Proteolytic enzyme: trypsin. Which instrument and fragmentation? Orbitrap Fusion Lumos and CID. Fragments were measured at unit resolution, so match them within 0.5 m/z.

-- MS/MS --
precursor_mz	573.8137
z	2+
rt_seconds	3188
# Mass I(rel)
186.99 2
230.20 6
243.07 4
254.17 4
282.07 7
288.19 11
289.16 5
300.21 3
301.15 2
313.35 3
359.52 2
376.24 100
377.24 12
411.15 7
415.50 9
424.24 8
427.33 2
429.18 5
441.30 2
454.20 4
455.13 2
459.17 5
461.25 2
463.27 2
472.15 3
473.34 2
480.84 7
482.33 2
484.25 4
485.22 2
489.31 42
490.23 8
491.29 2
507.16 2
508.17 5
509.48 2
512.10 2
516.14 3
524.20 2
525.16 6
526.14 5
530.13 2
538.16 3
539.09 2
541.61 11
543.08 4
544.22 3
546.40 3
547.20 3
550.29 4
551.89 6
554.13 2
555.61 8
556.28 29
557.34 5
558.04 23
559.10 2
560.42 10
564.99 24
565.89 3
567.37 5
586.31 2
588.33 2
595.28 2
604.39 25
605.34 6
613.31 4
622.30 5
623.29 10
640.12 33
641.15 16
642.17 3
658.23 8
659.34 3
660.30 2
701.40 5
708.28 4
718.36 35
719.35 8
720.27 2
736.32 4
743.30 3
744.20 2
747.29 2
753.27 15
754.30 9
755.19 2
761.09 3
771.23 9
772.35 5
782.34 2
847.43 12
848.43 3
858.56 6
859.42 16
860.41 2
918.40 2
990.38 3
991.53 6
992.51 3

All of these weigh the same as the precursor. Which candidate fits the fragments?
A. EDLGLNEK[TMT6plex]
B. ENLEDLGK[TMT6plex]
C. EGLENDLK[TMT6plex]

It's C: EGLENDLK[TMT6plex].

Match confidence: very high
Fragment assignments: y1 = 376.24, y2 = 489.31, y4 = 718.36, b6-H2O = 640.12, y3 = 604.39, parent-H2O(2+) = 564.99, b6-H2O iso1 = 641.15, b7-H2O = 753.27, y5 = 847.43, y1 iso1 = 377.24, b7 = 771.23, y2 iso1 = 490.23, y4 iso1 = 719.35, b6 = 658.23, b4-H2O = 411.15, b3-H2O = 282.07, b5-H2O = 525.16, y3 iso1 = 605.34, b4 = 429.18, y4-NH3 = 701.40, b7 iso1 = 772.35, b3 = 300.21, y5 iso1 = 848.43, b6 iso1 = 659.34, b2 = 186.99, y3-H2O = 586.31